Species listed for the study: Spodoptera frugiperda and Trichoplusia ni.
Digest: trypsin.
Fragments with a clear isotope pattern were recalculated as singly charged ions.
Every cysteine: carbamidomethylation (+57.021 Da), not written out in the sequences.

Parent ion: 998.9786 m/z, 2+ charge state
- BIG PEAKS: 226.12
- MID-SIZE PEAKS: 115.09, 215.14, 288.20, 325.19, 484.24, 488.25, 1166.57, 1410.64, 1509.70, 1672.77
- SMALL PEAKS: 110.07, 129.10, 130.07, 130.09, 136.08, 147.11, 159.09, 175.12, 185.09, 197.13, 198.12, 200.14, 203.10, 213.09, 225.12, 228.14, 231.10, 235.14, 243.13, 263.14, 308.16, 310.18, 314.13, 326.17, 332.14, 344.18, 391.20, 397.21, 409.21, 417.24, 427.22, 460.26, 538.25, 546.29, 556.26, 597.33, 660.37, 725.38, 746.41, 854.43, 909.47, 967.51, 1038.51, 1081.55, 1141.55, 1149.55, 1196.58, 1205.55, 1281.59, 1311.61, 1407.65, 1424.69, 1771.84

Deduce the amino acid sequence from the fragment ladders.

The precursor has m/z 998.9786 and charge 2+, which gives a neutral mass of 1995.943 Da.

y series, C-terminal residue first, counted from water plus a proton (19.018):
y1 175.12: +156.10 = R
y2 288.20: +113.08 = L/I
y3 417.24: +129.04 = E
y4 546.29: +129.05 = E
y6 746.41: +200.12 = a gap (could be L/I + S, or T + V, in either order)
y7 909.47: +163.06 = Y
y8 1038.51: +129.04 = E
y9 1166.57: +128.06 = Q
y10 1281.59: +115.02 = D
y11 1410.64: +129.05 = E
y12 1509.70: +99.06 = V
y13 1672.77: +163.07 = Y
y14 1771.84: +99.07 = V
Mass difference, last y ion to MH+: 225.11 = a gap (could be P + Q, in either order)

b series, read from the N-terminus, starting from a proton (1.007):
b2 226.12: +225.11 = a gap (could be P + Q, in either order)
b3 325.19: +99.07 = V
b4 488.25: +163.06 = Y

The steps fix <225.11>VYVEDQEY<200.12>EELR, where a mass stands for residues that they leave open. Any L could be I.

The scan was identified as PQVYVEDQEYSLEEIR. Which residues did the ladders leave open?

- PQ: calculated 225.111, observed 225.11
- SL: calculated 200.116, observed 200.12
Whole peptide: calculated 1995.943 Da, measured 1995.943.

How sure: very strong, 99%
Ions assigned:
| m/z | ion |
|---|---|
| 226.12 | b2 |
| 325.19 | b3 |
| 1410.64 | y11 |
| 1672.77 | y13 |
| 1166.57 | y9 |
| 215.14 | LE-CO internal |
| 1509.70 | y12 |
| 288.20 | y2 |
| 488.25 | b4 |
| 175.12 | y1 |
| 198.12 | a2 |
| 1281.59 | y10 |
| 1771.84 | y14 |
| 909.47 | y7 |
| 391.20 | QVY internal |
| 243.13 | LE internal |
| 136.08 | Y immonium |
| 460.26 | a4 |
| 746.41 | y6 |
| 1038.51 | y8 |
| 263.14 | VY internal |
| 1149.55 | y9-NH3 |
| 417.24 | y3 |
| 308.16 | b3-NH3 |
| 225.12 | LE-H2O internal |
| 235.14 | VY-CO internal |
| 228.14 | QV internal |
| 546.29 | y4 |
| 200.14 | QV-CO internal |